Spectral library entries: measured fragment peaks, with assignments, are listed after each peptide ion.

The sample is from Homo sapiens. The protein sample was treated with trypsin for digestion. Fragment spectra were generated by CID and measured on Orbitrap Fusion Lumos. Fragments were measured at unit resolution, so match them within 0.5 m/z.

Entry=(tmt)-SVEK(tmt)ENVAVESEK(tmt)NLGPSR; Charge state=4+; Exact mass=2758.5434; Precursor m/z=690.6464
mz, Height, ion
230.14, 2.7, 
416.13, 3.9, 
451.87, 2.5, 
500.89, 9.8, y7++
501.88, 2.4, 
504.27, 16.5, 
505.22, 7.3, 
506.24, 2.8, 
516.43, 7.4, 
517.27, 2.2, 
545.30, 3.8, b3+
573.38, 9.2, b6++
600.27, 2.2, 
608.90, 22.8, y9++
609.88, 3.2, 
617.30, 2.4, 
618.18, 2.9, 
622.77, 7.1, 
623.40, 4.3, 
626.09, 2.2, 
642.22, 2.7, 
643.21, 3.4, 
647.36, 4.0, 
648.41, 2.7, 
649.56, 2.7, 
651.95, 2.3, 
654.24, 3.8, 
655.24, 5.8, 
658.50, 23.0, b8++
659.36, 5.5, 
660.62, 3.4, 
664.02, 9.0, 
664.78, 3.8, 
667.97, 2.7, 
669.27, 23.3, 
669.90, 22.6, 
672.59, 2.5, 
673.30, 8.4, y10++
674.87, 17.9, 
675.78, 3.5, 
677.40, 3.1, 
678.73, 7.6, 
679.79, 5.6, 
681.78, 13.3, 
684.65, 3.2, 
686.19, 3.4, 
706.42, 5.1, 
707.92, 10.7, b9++
722.98, 4.5, 
726.51, 3.3, 
727.29, 4.6, 
739.00, 12.0, 
739.69, 3.3, 
744.55, 14.0, b14+++
758.22, 5.1, 
758.85, 6.5, 
767.14, 2.8, 
772.52, 17.0, b10++
773.32, 3.3, 
774.40, 3.5, 
775.34, 5.5, 
781.91, 7.0, 
782.53, 7.9, 
783.49, 13.1, 
784.36, 4.0, 
795.07, 2.3, 
801.17, 10.2, b16+++
807.59, 3.2, 
808.34, 3.3, 
811.80, 2.6, 
815.15, 5.9, 
816.01, 4.3, 
817.04, 2.3, 
817.99, 2.8, 
818.98, 2.3, 
838.50, 5.8, 
844.22, 18.2, 
847.49, 2.8, 
848.28, 3.5, 
853.13, 3.4, 
856.48, 6.2, 
857.34, 3.2, 
862.29, 21.6, 
863.13, 16.2, 
864.07, 2.8, 
864.80, 5.5, 
865.52, 6.9, 
866.98, 2.2, 
868.26, 100.0, 
869.19, 51.9, 
871.26, 2.6, 
872.15, 2.9, 
877.53, 2.2, 
880.12, 3.1, 
880.84, 4.9, 
929.58, 2.9, 
958.24, 3.5, 
1222.53, 2.4, 
1223.59, 3.2, 
1225.45, 3.4, 
Probability correct: 0.99

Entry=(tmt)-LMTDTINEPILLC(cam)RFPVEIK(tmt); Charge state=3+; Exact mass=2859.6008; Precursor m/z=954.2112
mz, Height, ion
343.13, 14.0, b1+
376.16, 12.7, y1+
474.20, 11.8, b2+
489.31, 17.4, y2+
574.92, 7.4, 
618.24, 8.8, y3+
639.53, 4.7, 
690.21, 48.0, b4+
691.14, 6.9, b4+ isotope
696.00, 6.5, y9++
715.28, 7.9, 
720.21, 4.6, 
721.26, 9.6, 
752.42, 6.4, y10++
771.79, 6.1, 
791.26, 9.3, b5+
793.17, 4.9, 
814.34, 16.3, y5+
815.40, 9.8, y5+ isotope
821.66, 4.9, 
849.37, 7.2, 
857.66, 100.0, y12++
858.43, 22.4, 
875.99, 4.1, 
886.31, 4.7, b6-H2O+
902.48, 4.5, 
904.28, 11.8, b6+
905.34, 7.4, b6+ isotope
908.79, 4.9, 
913.28, 4.2, 
914.51, 8.4, 
919.27, 4.5, 
921.97, 13.4, y13++
922.75, 15.4, 
924.04, 22.3, 
924.98, 7.0, 
927.58, 4.3, 
930.36, 60.0, 
931.54, 10.8, 
933.36, 4.8, 
934.02, 5.2, 
936.47, 6.8, 
939.22, 10.1, 
940.01, 9.1, 
943.02, 7.3, 
945.43, 10.3, 
961.49, 6.3, y6+
970.60, 6.2, 
977.40, 4.6, 
978.69, 10.5, 
979.45, 16.8, y14++
1010.50, 4.3, 
1018.48, 11.7, b7+
1024.11, 11.6, b15++
1025.05, 4.9, 
1035.56, 14.4, y15++
1061.98, 4.2, 
1077.76, 9.1, 
1086.18, 84.7, y16++
1086.93, 22.6, 
1121.75, 4.3, 
1122.71, 4.7, 
1131.43, 5.1, 
1135.62, 5.0, 
1143.53, 16.8, y17++
1144.38, 5.4, 
1147.49, 41.9, b8+
1148.38, 19.1, b8+ isotope
1172.77, 8.1, 
1186.69, 48.0, b18++
1187.47, 13.9, 
1188.46, 5.1, 
1192.50, 4.2, 
1194.14, 26.9, y18++
1194.96, 11.0, 
1208.72, 4.2, 
1243.30, 23.7, b19++
1243.90, 6.1, 
1250.91, 5.5, 
1252.00, 9.9, 
1259.78, 44.6, y19++
1260.66, 15.1, 
1261.65, 4.4, 
1277.65, 4.2, y8+
1315.63, 5.0, 
1316.59, 11.8, 
1320.47, 6.7, 
1321.47, 4.6, 
1343.86, 20.8, 
1344.83, 11.5, 
1351.85, 15.4, 
1352.88, 98.9, 
1353.60, 72.7, 
1354.53, 6.2, 
1357.60, 7.1, b10+
1390.68, 5.4, y9+
1470.66, 5.1, b11+
1580.02, 4.7, 
1583.66, 5.7, b12+
1714.85, 7.2, 
Probability correct: 0.99

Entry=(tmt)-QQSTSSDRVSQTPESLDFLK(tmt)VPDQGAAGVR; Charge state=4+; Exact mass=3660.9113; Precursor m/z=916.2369
mz, Height, ion
486.18, 3.6, b2+
560.19, 5.2, 
627.58, 5.0, 
640.22, 3.9, 
641.11, 7.6, 
658.23, 40.4, y7+
659.20, 13.4, y7+ isotope
664.06, 4.9, 
667.16, 6.3, 
668.29, 5.2, 
717.38, 3.7, 
759.41, 3.6, 
767.92, 7.7, 
776.23, 3.2, 
784.66, 5.7, 
794.02, 49.7, y13++
794.85, 10.1, 
795.48, 4.0, 
831.49, 8.1, b6-NH3+
851.20, 6.3, 
852.42, 7.3, 
853.60, 3.6, 
862.90, 4.9, 
866.35, 3.4, 
870.27, 21.2, y9+
871.65, 31.9, 
880.00, 3.3, 
880.94, 13.7, b14++
881.86, 3.5, 
883.98, 7.6, 
884.81, 13.1, 
888.84, 7.3, 
889.64, 7.2, 
892.61, 6.3, 
895.17, 54.4, 
898.59, 43.1, b20+++
899.30, 9.2, 
900.82, 38.5, y23+++
904.58, 13.5, 
905.59, 6.4, 
907.35, 4.8, 
910.07, 6.6, 
922.17, 6.2, 
925.36, 3.1, 
929.58, 4.0, 
931.70, 27.0, b21+++
949.11, 13.1, 
949.77, 8.0, 
950.43, 3.3, 
951.56, 4.6, 
952.41, 4.2, 
963.33, 11.6, b7+
964.24, 7.9, b7+ isotope
965.25, 3.1, 
969.41, 8.1, y10+
970.29, 8.9, 
979.15, 4.4, 
997.21, 3.5, 
1002.33, 100.0, b23+++
1003.12, 19.5, 
1013.63, 3.5, 
1015.76, 3.4, 
1016.48, 4.7, 
1021.60, 3.7, 
1029.60, 3.3, 
1030.29, 5.5, 
1031.44, 27.1, 
1032.42, 8.0, 
1038.62, 56.6, b17++
1039.56, 19.8, 
1044.94, 4.0, 
1059.92, 3.3, 
1065.01, 15.8, y18++
1096.37, 3.8, 
1102.60, 14.5, b8-NH3+ or y29+++
1111.15, 3.0, 
1111.90, 8.9, b18++
1112.59, 4.3, 
1113.30, 4.0, 
1114.48, 6.7, 
1115.74, 6.3, 
1121.38, 5.6, 
1130.03, 6.7, 
1130.79, 7.5, 
1145.22, 13.9, 
1154.45, 4.5, 
1163.32, 31.1, b29+++
1164.12, 7.6, 
1165.05, 3.5, 
1168.56, 11.6, b19++
1169.18, 33.2, 
1169.97, 26.7, 
1170.83, 7.2, 
1177.25, 8.0, 
1201.23, 3.2, 
1272.41, 3.0, 
1286.47, 3.2, 
1288.09, 4.7, 
1295.59, 4.0, 
1424.51, 4.4, 
Probability correct: 0.99

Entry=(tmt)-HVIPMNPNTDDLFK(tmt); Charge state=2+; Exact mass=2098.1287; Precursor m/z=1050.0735
mz, Height, ion
339.16, 2.9, a1+
366.18, 1.0, 
367.18, 11.8, b1+
376.19, 4.0, y1+
438.23, 3.6, a2+
465.20, 3.1, 
466.21, 25.4, b2+
467.14, 1.6, b2+ isotope
523.30, 2.9, y2+
551.30, 3.5, a3+
578.25, 2.5, 
579.27, 44.1, b3+
580.28, 4.6, b3+ isotope
636.32, 16.7, y3+
637.39, 1.8, y3+ isotope
751.36, 14.4, y4+
752.30, 1.8, y4+ isotope
760.81, 1.1, 
807.33, 4.0, b5+
817.37, 1.6, 
866.42, 2.1, y5+
921.36, 12.1, b6+
922.34, 3.0, b6+ isotope
967.43, 1.8, y6+
971.11, 2.5, 
971.94, 2.5, 
972.89, 2.7, 
1002.00, 1.3, 
1017.53, 1.5, 
1018.51, 2.1, b7+
1022.99, 1.3, 
1026.73, 1.1, 
1027.64, 2.4, 
1028.41, 1.8, 
1031.66, 1.3, 
1032.42, 1.5, 
1041.10, 5.7, p-H2O++
1081.36, 1.1, 
1132.50, 1.1, b8+
1160.45, 1.3, y8-H2O+
1177.65, 1.1, 
1178.46, 19.3, y8+
1179.48, 3.8, y8+ isotope
1275.51, 1.1, 
1292.51, 6.3, y9+
1293.47, 1.1, y9+ isotope
1348.54, 12.3, b10+
1349.48, 3.0, b10+ isotope
1408.81, 3.7, 
1409.53, 2.9, 
1423.51, 3.0, y10+
1463.56, 14.1, b11+
1464.49, 3.6, b11+ isotope
1502.60, 2.8, y11-H2O+
1503.52, 4.3, y11-NH3+
1519.70, 3.5, 
1520.59, 100.0, y11+
1521.55, 26.6, y11+ isotope
1522.50, 1.5, 
1576.58, 2.4, b12+
1615.75, 1.5, 
1616.61, 1.4, 
1632.93, 1.3, 
1633.65, 18.1, y12+
1634.62, 6.0, y12+ isotope
1723.61, 4.1, b13+
1724.66, 1.4, b13+ isotope
1732.76, 8.2, y13+
1733.74, 3.0, y13+ isotope
1869.67, 3.6, 
1870.64, 1.2, 
1940.83, 2.2, 
1941.80, 3.2, 
1942.86, 2.5, 
1943.89, 2.4, 
1944.74, 3.2, 
1945.60, 1.1, 
Probability correct: 0.99

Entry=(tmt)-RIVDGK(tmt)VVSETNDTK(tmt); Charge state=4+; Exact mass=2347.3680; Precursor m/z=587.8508
mz, Height, ion
230.11, 4.2, 
249.36, 3.4, 
285.71, 3.1, 
286.91, 2.1, 
288.09, 2.2, 
299.67, 3.8, 
308.48, 2.7, 
321.26, 5.6, 
357.26, 100.0, b4++
358.14, 5.9, 
376.16, 12.0, y1+
377.17, 3.0, y1+ isotope
433.31, 2.9, 
442.62, 6.7, 
475.44, 3.2, 
477.21, 16.0, y2+
478.20, 3.4, y2+ isotope
490.28, 2.0, 
504.15, 2.1, 
505.38, 2.1, 
512.30, 2.0, 
514.62, 10.8, b10+++
515.23, 2.5, 
530.29, 2.1, 
533.63, 5.4, 
534.44, 2.7, 
535.98, 2.8, 
539.13, 3.9, 
540.00, 2.2, 
541.39, 3.9, 
542.74, 9.7, 
543.88, 4.4, 
545.13, 2.6, 
546.49, 2.9, 
548.50, 14.4, b11+++
552.76, 6.3, 
553.85, 3.1, 
555.34, 9.7, 
556.30, 3.1, 
557.35, 3.6, 
558.23, 5.2, 
560.25, 2.9, 
561.26, 7.1, 
562.13, 3.8, 
562.94, 2.0, 
563.75, 4.0, 
565.82, 4.1, 
566.79, 11.2, 
568.68, 2.9, 
570.12, 7.9, 
571.18, 3.9, 
572.15, 11.7, 
572.96, 9.2, 
573.74, 2.0, 
574.92, 2.8, 
576.08, 5.9, 
577.05, 10.9, 
579.06, 42.5, 
580.43, 7.3, 
581.78, 11.0, 
583.33, 4.7, 
613.45, 3.2, 
624.80, 28.8, b13+++
644.00, 3.7, 
649.22, 2.0, 
652.55, 2.5, 
653.41, 2.7, 
658.37, 3.7, 
659.00, 2.5, 
679.77, 2.7, 
688.12, 2.5, 
706.35, 6.3, y4+
707.17, 3.5, 
725.37, 5.9, 
726.29, 3.6, 
731.00, 11.9, 
731.87, 9.5, 
735.03, 4.4, 
743.87, 5.3, 
771.58, 6.6, 
793.93, 2.7, 
798.25, 2.8, 
799.18, 3.3, 
800.49, 2.4, 
804.74, 2.2, 
807.33, 3.3, y5+
809.19, 4.1, 
809.96, 21.6, y11-NH3++ or y11-H2O++
810.89, 4.4, 
813.04, 2.0, 
818.47, 71.6, y11++
819.34, 20.2, 
821.90, 3.1, 
853.24, 2.2, 
875.95, 2.9, 
1016.29, 2.9, 
1017.21, 3.4, 
1018.34, 2.9, 
1019.42, 3.0, 
1159.44, 2.5, 
Probability correct: 0.99

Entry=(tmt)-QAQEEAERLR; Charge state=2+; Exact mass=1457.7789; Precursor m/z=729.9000
mz, Height, ion
230.15, 1.0, 
288.17, 3.4, y2+
330.22, 2.2, a1+
358.15, 5.4, b1+
384.18, 1.6, 
426.24, 1.0, 
427.23, 1.5, 
429.21, 3.6, b2+
444.21, 9.2, y3+
445.20, 1.0, y3+ isotope
488.23, 2.1, 
551.31, 1.5, 
557.20, 4.7, b3+
573.39, 1.1, 
584.37, 2.0, 
586.33, 6.0, 
595.25, 5.8, 
617.23, 1.4, 
626.37, 1.3, 
627.28, 1.6, 
628.81, 1.0, 
633.86, 2.0, 
642.57, 5.2, 
643.34, 4.7, 
644.29, 10.0, y5+
645.14, 1.5, y5+ isotope
651.06, 5.5, 
651.89, 100.0, 
655.49, 1.0, 
658.29, 1.7, 
666.29, 8.6, 
672.54, 1.1, 
675.82, 1.8, 
676.77, 1.6, 
682.04, 3.9, 
686.24, 15.3, b4+
687.26, 1.8, b4+ isotope
690.89, 5.7, 
691.69, 1.2, 
697.82, 7.0, 
699.00, 3.2, 
699.93, 70.3, 
702.39, 1.4, 
706.54, 1.6, 
707.34, 1.4, 
708.08, 6.3, 
708.81, 29.4, 
711.98, 10.6, 
712.88, 12.9, 
714.38, 1.9, 
720.70, 12.3, p-H2O++
721.37, 86.5, 
755.28, 2.0, y6-H2O+
756.27, 1.2, 
770.43, 1.0, 
773.25, 8.1, y6+
774.22, 1.3, y6+ isotope
787.26, 1.4, 
815.27, 14.8, b5+
816.25, 2.4, b5+ isotope
886.26, 2.9, b6+
902.25, 1.5, 
987.34, 1.6, 
1013.42, 1.1, 
1015.24, 16.9, b7+
1016.27, 4.9, b7+ isotope
1030.35, 1.7, 
1041.34, 1.6, 
1084.28, 1.5, 
1101.41, 4.0, y9+
1102.39, 1.0, y9+ isotope
1129.35, 1.0, 
1147.38, 1.2, 
1154.35, 1.4, 
1171.37, 3.9, b8+
1242.42, 1.1, 
1256.46, 1.7, 
1284.45, 7.1, b9+
1285.44, 3.9, b9+ isotope
1286.43, 1.5, 
1300.49, 1.2, 
1301.39, 2.7, 
1302.48, 5.5, 
1303.48, 3.6, 
1304.45, 1.3, 
Probability correct: 0.99